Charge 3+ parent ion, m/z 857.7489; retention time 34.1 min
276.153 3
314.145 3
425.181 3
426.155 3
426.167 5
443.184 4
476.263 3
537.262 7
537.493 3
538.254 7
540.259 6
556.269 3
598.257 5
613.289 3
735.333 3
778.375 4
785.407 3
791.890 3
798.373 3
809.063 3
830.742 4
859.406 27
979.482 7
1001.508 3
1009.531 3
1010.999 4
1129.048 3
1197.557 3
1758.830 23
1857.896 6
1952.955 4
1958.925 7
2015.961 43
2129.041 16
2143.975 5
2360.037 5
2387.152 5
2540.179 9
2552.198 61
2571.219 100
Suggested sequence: QGEQLGTVGATGGVNEPQLHFEM(+15.99)R (confidence 90%)
Modifications: oxidation on M23; Chemical formula: C108H171N33O38S; Monoisotopic mass: 2570.2183 Da; Matched intensity: 58%; Protein: Cell division protein DipM (dipM, A0A0H3C9Q9); Residues: 566-589; Organism: Caulobacter vibrioides; Order not fixed by the main ion series: Q1-E3, G9-E16, P17-L19, F21-R24
Assignments: 425.18 b4-H2O; 426.17 b4-NH3; 443.18 b4; 476.26 int. PQLH; 537.26 y8++; 538.25 b5-H2O; 556.27 b5; 598.26 y4; 613.29 b6; 735.33 y5; 1129.05 y21++; 1758.83 y16; 1857.90 y17; 1958.93 y18; 2015.96 y19; 2129.04 y20; 2571.22 precursor

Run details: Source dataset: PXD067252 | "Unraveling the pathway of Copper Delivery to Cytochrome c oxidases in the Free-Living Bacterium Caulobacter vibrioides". Species of origin: Caulobacter vibrioides NA1000. Sample conditions: strain: NA1000; material: whole cells. Enzyme: trypsin. The data come from timsTOF Pro.